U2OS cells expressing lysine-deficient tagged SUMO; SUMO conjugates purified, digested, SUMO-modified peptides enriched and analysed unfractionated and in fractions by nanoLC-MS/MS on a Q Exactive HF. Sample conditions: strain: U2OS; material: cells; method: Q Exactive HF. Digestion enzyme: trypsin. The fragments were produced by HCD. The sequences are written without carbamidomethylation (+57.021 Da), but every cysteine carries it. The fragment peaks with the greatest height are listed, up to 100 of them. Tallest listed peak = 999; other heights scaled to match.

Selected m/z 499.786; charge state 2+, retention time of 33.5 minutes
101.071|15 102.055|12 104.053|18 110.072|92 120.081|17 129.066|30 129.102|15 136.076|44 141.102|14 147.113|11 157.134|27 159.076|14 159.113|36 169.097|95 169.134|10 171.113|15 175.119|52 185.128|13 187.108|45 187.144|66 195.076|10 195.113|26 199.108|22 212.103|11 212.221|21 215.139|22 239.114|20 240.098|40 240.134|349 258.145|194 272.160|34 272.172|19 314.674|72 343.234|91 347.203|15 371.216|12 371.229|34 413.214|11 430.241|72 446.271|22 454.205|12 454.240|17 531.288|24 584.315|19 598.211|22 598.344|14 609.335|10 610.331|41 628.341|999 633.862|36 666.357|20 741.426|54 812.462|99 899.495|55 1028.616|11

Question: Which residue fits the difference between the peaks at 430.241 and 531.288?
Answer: Gap of 101.047 observed, consistent with residue mass 101.048 for threonine (T).

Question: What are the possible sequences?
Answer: VSALPTPASR (prob. 99%)

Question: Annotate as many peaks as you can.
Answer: 157.134 is internal-AL-CO, 159.076 is internal-SA, 159.113 is a(2), 169.097 is b(2)-H2O, 171.113 is internal-PT-CO, 175.119 is y(1), 185.128 is internal-AL, 187.108 is b(2), 199.108 is internal-PT, 240.134 is b(3)-H2O, 258.145 is b(3), 272.160 is internal-SAL, 314.674 is y(6)^2, 343.234 is a(4), 371.216 is y(7)^2, 371.229 is b(4), 413.214 is y(4)-NH3, 430.241 is y(4), 531.288 is y(5), 610.331 is y(6)-H2O, 628.341 is y(6), 741.426 is y(7), 812.462 is y(8), 899.495 is y(9)

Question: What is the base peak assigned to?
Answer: The peak at m/z 628.341 is the ion y(6), which here means the last 6 residues (PTPASR), charge 1+.